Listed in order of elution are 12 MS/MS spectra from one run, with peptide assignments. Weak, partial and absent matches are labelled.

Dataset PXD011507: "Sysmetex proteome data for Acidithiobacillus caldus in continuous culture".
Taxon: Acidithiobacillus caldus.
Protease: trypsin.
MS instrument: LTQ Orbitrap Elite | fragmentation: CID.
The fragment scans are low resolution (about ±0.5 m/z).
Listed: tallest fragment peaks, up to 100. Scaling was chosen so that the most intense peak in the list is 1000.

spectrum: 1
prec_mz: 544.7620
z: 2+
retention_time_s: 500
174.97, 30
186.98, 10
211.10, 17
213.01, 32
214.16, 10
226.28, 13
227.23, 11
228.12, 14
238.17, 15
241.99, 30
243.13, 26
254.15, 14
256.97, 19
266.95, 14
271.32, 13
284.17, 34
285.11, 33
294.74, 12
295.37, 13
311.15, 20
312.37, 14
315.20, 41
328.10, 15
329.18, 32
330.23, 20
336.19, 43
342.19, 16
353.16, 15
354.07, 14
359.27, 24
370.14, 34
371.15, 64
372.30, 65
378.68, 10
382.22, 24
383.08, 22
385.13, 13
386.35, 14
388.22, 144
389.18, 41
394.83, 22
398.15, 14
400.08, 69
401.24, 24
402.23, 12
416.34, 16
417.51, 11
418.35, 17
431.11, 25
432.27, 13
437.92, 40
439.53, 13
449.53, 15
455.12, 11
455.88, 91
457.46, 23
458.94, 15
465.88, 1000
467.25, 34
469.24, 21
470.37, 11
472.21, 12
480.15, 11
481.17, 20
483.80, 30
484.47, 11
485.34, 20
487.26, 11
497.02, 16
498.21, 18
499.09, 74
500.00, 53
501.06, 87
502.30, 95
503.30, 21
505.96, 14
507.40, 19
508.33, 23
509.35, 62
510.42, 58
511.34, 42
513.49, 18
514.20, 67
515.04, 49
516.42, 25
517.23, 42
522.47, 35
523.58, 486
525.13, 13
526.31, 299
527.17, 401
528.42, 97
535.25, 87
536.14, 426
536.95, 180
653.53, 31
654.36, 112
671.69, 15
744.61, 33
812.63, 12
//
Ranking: no peptide assigned
Measured neutral mass: 1087.509 Da

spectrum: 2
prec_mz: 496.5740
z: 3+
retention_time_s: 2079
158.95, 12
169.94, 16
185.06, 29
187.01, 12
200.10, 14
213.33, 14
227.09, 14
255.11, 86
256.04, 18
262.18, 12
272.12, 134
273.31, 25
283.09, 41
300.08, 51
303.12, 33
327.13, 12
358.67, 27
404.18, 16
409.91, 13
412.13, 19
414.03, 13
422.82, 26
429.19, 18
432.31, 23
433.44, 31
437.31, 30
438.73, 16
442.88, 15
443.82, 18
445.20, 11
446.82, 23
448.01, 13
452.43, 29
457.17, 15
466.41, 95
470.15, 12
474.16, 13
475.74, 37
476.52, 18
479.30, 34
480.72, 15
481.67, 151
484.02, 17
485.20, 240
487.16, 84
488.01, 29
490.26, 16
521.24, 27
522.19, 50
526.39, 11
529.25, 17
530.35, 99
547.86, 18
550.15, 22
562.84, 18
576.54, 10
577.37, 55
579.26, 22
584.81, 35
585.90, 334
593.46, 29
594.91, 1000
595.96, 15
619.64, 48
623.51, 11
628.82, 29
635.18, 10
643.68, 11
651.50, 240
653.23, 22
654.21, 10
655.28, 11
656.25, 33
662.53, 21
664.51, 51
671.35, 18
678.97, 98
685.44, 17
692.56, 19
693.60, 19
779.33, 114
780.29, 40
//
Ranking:
1) WIEQSQHFEQR | firm, 99%
Modified residues: none; Precursor error: +3.3 ppm; Taxon: Acidithiobacillus caldus; Measured neutral mass: 1486.700 Da; Stretches of unproven order: Q10-R11
Labelled peaks: 272.12 [a2] | 300.08 [b2] | 303.12 [y2] | 358.67 [y5 2+] | 422.82 [y6 2+] | 432.31 [y3] | 466.41 [y7 2+] | 530.35 [y8 2+] | 579.26 [y4] | 585.90 [y9-H2O 2+] | 593.46 [b9 2+] | 594.91 [y9 2+] | 651.50 [y10 2+]

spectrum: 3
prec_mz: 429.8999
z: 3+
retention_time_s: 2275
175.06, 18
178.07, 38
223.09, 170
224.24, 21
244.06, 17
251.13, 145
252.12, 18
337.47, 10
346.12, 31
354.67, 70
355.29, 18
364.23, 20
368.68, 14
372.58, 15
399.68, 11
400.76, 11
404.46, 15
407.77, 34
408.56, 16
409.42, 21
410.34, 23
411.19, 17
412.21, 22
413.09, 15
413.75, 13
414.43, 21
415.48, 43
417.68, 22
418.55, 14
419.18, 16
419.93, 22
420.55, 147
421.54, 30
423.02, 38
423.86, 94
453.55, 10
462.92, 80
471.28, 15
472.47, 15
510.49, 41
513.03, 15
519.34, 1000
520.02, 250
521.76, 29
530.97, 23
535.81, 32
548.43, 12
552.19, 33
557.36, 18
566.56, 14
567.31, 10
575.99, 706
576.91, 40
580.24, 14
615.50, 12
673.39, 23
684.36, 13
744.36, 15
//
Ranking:
1) HIISEREFTR | firm, 99%
Modified residues: none; Precursor error: +3.7 ppm; Measured neutral mass: 1286.678 Da; Stretches of unproven order: S4-E5, E7-R10
Labelled peaks: 223.09 [a2] | 251.13 [b2] | 354.67 [y5 2+] | 423.86 [p-H2O 3+] | 462.92 [y7 2+] | 519.34 [y8 2+] | 552.19 [y4] | 575.99 [y9 2+]

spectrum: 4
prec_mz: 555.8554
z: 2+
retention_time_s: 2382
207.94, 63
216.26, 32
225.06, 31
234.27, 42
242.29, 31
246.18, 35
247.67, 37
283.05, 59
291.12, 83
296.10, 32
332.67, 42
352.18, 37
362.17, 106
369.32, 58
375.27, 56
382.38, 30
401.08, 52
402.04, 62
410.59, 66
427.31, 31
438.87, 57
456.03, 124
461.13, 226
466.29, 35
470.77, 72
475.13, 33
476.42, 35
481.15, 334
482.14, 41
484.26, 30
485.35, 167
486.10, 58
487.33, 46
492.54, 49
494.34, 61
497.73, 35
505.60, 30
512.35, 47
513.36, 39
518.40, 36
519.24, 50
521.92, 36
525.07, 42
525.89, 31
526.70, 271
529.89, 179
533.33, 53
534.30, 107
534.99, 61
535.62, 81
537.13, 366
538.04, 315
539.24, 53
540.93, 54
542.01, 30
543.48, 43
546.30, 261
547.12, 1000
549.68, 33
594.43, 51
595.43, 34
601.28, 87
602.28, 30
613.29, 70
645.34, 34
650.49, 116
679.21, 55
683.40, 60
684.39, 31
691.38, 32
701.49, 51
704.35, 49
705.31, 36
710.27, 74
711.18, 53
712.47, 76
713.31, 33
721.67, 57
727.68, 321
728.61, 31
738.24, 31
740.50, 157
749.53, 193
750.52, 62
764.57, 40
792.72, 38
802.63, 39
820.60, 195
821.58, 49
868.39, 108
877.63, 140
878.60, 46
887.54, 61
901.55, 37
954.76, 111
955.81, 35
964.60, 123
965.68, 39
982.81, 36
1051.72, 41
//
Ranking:
1) RPLVAIVAGSK | firm, 99%
Modified residues: none; Precursor error: +3.8 ppm; Taxon: Acidithiobacillus caldus; Measured neutral mass: 1109.696 Da; Stretches of unproven order: P2-V4
Labelled peaks: 234.27 [y2] | 291.12 [y3] | 362.17 [y4] | 461.13 [y5] | 466.29 [b4] | 537.13 [b5] | 547.12 [p-H2O 2+] | 645.34 [y7] | 650.49 [b6] | 749.53 [b7] | 750.52 [b7 M+1] | 802.63 [b8-H2O] | 820.60 [b8] | 821.58 [b8 M+1] | 877.63 [b9] | 878.60 [b9 M+1] | 954.76 [y10] | 955.81 [y10 M+1] | 964.60 [b10] | 965.68 [b10 M+1]

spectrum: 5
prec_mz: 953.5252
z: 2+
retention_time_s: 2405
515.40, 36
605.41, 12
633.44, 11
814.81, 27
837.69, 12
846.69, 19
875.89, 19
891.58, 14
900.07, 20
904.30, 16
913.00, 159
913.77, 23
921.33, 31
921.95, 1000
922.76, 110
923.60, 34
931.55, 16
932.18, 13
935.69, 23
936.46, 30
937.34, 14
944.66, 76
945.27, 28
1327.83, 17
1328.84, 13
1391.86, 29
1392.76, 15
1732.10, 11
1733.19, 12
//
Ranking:
1) LTPALHPM(ox)VAATGDALRR | tentative, 60%
Measured neutral mass: 1905.036 Da
Labelled peaks: 944.66 [p-H2O 2+] | 1391.86 [b14]

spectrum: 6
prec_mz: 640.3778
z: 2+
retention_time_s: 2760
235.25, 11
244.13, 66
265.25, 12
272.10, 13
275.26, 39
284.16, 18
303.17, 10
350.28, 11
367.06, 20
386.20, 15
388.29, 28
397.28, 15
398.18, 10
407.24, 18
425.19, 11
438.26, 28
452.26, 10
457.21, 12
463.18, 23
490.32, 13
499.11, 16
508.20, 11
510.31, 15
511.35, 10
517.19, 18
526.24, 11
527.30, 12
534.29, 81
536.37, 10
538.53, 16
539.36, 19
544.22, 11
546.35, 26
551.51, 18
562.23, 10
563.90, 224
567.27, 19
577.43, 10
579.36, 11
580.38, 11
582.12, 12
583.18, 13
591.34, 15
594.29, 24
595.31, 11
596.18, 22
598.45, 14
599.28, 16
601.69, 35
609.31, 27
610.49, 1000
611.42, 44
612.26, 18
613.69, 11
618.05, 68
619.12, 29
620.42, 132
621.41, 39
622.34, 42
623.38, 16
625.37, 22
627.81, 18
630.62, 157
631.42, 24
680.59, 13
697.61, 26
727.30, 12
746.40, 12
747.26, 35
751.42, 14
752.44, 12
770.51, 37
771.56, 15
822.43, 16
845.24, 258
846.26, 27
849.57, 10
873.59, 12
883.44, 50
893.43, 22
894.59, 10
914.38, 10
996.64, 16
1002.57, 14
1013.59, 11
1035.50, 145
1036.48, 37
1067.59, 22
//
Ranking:
1) LVALIEPHYPK | good, 90%
Modified residues: none; Precursor error: +5.8 ppm; Taxon: Acidithiobacillus caldus; Measured neutral mass: 1278.741 Da; Stretches of unproven order: L1-V2, A3-L4, E6-Y9, P10-K11
Labelled peaks: 244.13 [y2] | 534.29 [y9 2+] | 770.51 [y6] | 771.56 [y6 M+1] | 883.44 [y7] | 1067.59 [y9]

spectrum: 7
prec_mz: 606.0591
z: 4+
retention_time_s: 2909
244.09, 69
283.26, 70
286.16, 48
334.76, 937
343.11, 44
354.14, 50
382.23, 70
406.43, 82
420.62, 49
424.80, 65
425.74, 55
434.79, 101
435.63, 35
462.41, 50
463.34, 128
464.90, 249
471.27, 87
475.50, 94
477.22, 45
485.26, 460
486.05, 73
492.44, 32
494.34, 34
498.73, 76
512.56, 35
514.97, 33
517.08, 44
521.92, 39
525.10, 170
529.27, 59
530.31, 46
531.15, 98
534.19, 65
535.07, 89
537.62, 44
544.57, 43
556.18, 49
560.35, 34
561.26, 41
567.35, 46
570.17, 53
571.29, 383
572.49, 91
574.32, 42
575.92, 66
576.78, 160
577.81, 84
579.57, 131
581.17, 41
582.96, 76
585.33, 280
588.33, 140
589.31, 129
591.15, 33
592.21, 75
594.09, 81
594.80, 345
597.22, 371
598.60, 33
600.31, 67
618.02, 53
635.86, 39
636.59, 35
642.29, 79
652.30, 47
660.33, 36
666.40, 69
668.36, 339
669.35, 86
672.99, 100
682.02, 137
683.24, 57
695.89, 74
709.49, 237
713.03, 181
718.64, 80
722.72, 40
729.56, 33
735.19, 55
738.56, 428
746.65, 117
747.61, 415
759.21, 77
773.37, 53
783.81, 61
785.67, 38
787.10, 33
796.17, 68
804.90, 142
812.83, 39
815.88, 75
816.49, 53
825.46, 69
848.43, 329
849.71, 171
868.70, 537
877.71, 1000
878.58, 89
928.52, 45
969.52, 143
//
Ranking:
1) LATPSPSPRPSAEAMPYPPMPAR | good, 90%
Modified residues: none; Precursor error: +3.8 ppm; Taxon: Acidithiobacillus caldus; Measured neutral mass: 2420.207 Da; Stretches of unproven order: L1-A2, P4-P6, S7-P10, S11-A14, P16-Y17, P19-M20, P21-R23
Labelled peaks: 334.76 [y6 2+] | 343.11 [y3] | 464.90 [y8 2+] | 567.35 [b6] | 571.29 [y5] | 572.49 [y5 M+1] | 668.36 [y6] | 669.35 [y6 M+1] | 672.99 [b14-H2O 2+] | 682.02 [b14 2+] | 709.49 [y13 2+] | 713.03 [y20 3+] | 738.56 [b15-H2O 2+] | 746.65 [y21 3+] | 747.61 [b15 2+] | 868.70 [b17-H2O 2+] | 877.71 [b17 2+] | 928.52 [y8]

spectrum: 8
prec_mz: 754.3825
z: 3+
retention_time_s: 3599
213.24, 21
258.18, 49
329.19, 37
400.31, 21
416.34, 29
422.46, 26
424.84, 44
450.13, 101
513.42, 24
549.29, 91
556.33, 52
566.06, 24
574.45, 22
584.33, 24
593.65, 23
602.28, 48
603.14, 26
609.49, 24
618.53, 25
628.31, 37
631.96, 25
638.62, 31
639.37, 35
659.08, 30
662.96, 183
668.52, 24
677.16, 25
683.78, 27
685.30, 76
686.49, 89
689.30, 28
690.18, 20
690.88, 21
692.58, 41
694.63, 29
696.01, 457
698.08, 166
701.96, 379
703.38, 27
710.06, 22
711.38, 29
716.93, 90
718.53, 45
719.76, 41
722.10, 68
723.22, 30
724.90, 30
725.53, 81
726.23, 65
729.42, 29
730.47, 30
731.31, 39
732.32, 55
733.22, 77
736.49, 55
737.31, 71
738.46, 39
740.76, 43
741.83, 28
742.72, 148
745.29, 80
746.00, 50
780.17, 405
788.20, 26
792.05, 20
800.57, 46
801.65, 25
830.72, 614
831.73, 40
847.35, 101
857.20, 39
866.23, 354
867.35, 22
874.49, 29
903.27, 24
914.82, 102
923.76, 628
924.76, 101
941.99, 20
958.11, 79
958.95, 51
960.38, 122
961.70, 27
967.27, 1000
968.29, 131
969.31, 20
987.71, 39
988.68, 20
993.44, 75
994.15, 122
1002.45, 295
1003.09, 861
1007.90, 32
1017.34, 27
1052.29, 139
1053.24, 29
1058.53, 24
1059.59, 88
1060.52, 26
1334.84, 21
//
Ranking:
1) SAVASDATPLNFYRPDYFVK | firm, 99%
Modified residues: none; Precursor error: +4.1 ppm; Measured neutral mass: 2260.126 Da; Stretches of unproven order: P9-D16, Y17-K20
Labelled peaks: 258.18 [b3] | 329.19 [b4] | 416.34 [b5] | 556.33 [y4] | 602.28 [b7] | 685.30 [b8-H2O] | 701.96 [y18 3+] | 703.38 [b8] | 725.53 [y19 3+] | 780.17 [y12 2+] | 830.72 [y13 2+] | 866.23 [y14 2+] | 914.82 [y15-H2O 2+ or y15-NH3 2+] | 923.76 [y15 2+] | 967.27 [y16 2+] | 1002.45 [y17 2+] | 1052.29 [y18 2+]

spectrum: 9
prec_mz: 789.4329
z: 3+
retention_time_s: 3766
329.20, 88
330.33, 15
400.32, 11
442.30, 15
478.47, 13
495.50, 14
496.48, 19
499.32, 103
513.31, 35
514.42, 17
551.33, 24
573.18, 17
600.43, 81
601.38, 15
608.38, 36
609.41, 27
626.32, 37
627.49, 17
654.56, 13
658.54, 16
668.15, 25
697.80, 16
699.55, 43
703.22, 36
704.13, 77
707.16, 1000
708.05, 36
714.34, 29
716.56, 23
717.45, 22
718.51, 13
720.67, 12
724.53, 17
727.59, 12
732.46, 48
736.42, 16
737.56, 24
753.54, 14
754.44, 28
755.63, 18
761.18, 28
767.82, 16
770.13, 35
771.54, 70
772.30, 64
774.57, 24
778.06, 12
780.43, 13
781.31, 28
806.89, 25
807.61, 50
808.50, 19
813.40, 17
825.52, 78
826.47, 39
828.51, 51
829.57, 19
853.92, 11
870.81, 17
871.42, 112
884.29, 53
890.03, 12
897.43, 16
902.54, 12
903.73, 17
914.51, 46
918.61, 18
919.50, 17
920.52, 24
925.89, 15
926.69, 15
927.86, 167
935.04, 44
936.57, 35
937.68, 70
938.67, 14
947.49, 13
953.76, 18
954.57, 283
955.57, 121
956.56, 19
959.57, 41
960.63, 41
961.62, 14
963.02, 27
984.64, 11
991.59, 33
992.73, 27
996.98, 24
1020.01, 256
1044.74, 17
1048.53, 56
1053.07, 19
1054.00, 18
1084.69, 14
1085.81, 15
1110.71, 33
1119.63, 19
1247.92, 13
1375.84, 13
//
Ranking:
1) INATILQAEPPVQYEVTGIGPR | firm, 99%
Modified residues: none; Precursor error: +5.4 ppm; Taxon: Acidithiobacillus caldus; Measured neutral mass: 2365.277 Da; Stretches of unproven order: I1-I5, P10-Q13, G20-R22
Labelled peaks: 329.20 [y3] | 499.32 [y5] | 513.31 [b5] | 600.43 [y6] | 601.38 [y6 M+1] | 608.38 [b6-H2O] | 626.32 [b6] | 627.49 [b6 M+1] | 699.55 [y7] | 707.16 [y13 2+] | 754.44 [b7] | 770.13 [b14 2+] | 771.54 [y14 2+] | 806.89 [y15 2+] | 825.52 [b8] | 826.47 [b8 M+1] | 828.51 [y8] | 829.57 [y8 M+1] | 871.42 [y16 2+] | 927.86 [y17 2+] | 936.57 [b9-H2O] | 954.57 [b9] | 955.57 [b9 M+1] | 963.02 [b18 2+] | 991.59 [y9] | 992.73 [y9 M+1] | 1020.01 [b19 2+]

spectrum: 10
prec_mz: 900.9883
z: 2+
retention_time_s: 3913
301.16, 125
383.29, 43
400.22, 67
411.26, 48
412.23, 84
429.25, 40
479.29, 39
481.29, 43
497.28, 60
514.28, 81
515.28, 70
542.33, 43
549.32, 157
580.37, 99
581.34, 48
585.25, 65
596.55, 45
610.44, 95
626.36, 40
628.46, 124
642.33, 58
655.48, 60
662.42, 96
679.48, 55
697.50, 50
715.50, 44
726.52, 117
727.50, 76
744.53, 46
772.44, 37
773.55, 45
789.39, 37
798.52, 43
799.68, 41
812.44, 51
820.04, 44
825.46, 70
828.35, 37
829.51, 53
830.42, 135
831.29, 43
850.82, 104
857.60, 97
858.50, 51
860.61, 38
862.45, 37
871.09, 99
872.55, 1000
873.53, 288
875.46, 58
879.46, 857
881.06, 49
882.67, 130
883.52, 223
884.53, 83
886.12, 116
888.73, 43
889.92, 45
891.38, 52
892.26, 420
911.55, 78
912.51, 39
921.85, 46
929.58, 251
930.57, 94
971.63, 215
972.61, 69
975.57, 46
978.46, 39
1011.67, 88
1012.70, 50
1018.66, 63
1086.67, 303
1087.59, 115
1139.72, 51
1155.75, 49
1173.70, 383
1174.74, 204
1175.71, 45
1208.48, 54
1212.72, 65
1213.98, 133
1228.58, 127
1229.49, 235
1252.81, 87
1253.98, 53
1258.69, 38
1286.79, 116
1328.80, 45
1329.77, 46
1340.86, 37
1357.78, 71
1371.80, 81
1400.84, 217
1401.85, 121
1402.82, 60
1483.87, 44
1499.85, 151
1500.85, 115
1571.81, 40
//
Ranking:
1) TSAIAALSDVPIISTDAR | firm, 99%
Modified residues: none; Precursor error: -0.5 ppm; Taxon: Acidithiobacillus caldus; Measured neutral mass: 1799.962 Da; Stretches of unproven order: S2-A5, P11-I12, S14-R18
Labelled peaks: 497.28 [b6-H2O] | 549.32 [y5] | 610.44 [b7-H2O] | 628.46 [b7] | 662.42 [y6] | 679.48 [y13 2+] | 697.50 [b8-H2O] | 715.50 [b8] | 812.44 [b9-H2O] | 830.42 [b9] | 831.29 [b9 M+1] | 850.82 [y17 2+] | 872.55 [y8] | 873.53 [y8 M+1] | 892.26 [p-H2O 2+] | 911.55 [b10-H2O] | 912.51 [b10-H2O M+1] | 929.58 [b10] | 930.57 [b10 M+1] | 971.63 [y9] | 972.61 [y9 M+1] | 1086.67 [y10] | 1087.59 [y10 M+1] | 1139.72 [b12] | 1155.75 [y11-H2O] | 1173.70 [y11] | 1174.74 [y11 M+1] | 1252.81 [b13] | 1253.98 [b13 M+1] | 1286.79 [y12] | 1340.86 [y13-NH3] | 1357.78 [y13]

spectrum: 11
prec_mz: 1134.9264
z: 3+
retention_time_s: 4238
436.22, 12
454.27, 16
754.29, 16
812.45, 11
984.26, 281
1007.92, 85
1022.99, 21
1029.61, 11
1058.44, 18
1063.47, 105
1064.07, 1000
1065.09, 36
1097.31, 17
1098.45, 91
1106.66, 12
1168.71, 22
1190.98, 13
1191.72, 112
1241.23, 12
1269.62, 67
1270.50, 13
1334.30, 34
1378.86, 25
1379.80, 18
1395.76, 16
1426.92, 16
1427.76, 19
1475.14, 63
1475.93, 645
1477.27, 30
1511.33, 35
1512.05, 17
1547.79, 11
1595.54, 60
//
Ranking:
1) ITPAAPGEEGVWPTFETIKPLPGMAPSPDQLR | good, 90%
Modified residues: none; Precursor error: +7.2 ppm; Measured neutral mass: 3401.757 Da; Stretches of unproven order: I1-A4, P6-E9, G10-W12, P13-K19, P20-L21, P22-R32
Labelled peaks: 984.26 [y27 3+] | 1007.92 [y28 3+] | 1098.45 [y20 2+] | 1168.71 [y11] | 1269.62 [y23 2+] | 1378.86 [y13] | 1379.80 [y13 M+1] | 1475.14 [y27 2+]

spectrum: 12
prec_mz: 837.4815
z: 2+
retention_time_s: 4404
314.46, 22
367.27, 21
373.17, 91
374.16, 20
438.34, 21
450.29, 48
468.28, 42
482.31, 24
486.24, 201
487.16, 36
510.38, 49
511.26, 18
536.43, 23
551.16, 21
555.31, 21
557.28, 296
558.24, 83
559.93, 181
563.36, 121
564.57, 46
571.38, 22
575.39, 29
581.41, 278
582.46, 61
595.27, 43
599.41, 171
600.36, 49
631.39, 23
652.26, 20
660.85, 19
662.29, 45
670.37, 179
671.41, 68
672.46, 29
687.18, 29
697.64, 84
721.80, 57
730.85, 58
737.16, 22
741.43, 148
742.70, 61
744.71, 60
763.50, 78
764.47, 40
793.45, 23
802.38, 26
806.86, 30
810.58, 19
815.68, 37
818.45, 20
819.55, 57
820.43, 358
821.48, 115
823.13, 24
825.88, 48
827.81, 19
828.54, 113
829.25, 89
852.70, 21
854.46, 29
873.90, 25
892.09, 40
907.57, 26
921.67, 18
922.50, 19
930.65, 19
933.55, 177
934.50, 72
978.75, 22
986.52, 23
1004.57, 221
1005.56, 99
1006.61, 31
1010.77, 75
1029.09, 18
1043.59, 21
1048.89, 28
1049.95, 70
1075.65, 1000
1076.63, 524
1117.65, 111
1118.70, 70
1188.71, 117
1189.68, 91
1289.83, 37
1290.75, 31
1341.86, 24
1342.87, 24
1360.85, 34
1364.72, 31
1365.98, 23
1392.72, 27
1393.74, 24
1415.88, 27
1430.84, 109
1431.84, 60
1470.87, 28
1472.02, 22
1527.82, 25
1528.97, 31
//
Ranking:
1) TLVATLPAYLNALEGK | good, 90%
2) TLVATLAPYLNALEGK | speculative, 10%
Two adjacent residues could be the other way round.
Modified residues: none; Precursor error: +5.1 ppm; Taxon: Acidithiobacillus caldus; Measured neutral mass: 1672.948 Da; Stretches of unproven order: T1-V3, P7-A8, N11-L13
Labelled peaks for the first candidate: 367.27 [b4-H2O] | 468.28 [b5-H2O] | 486.24 [b5] | 487.16 [b5 M+1] | 571.38 [a6] | 581.41 [b6-H2O] | 582.46 [b6-H2O M+1] | 599.41 [b6] | 600.36 [b6 M+1] | 631.39 [y6] | 828.54 [p-H2O 2+] | 907.57 [y8] | 930.65 [b9] | 1043.59 [b10] | 1075.65 [y10] | 1076.63 [y10 M+1] | 1188.71 [y11] | 1189.68 [y11 M+1] | 1289.83 [y12] | 1290.75 [y12 M+1] | 1341.86 [b13] | 1342.87 [y13-H2O] | 1360.85 [y13] | 1470.87 [b14] | 1472.02 [b14 M+1] | 1527.82 [b15]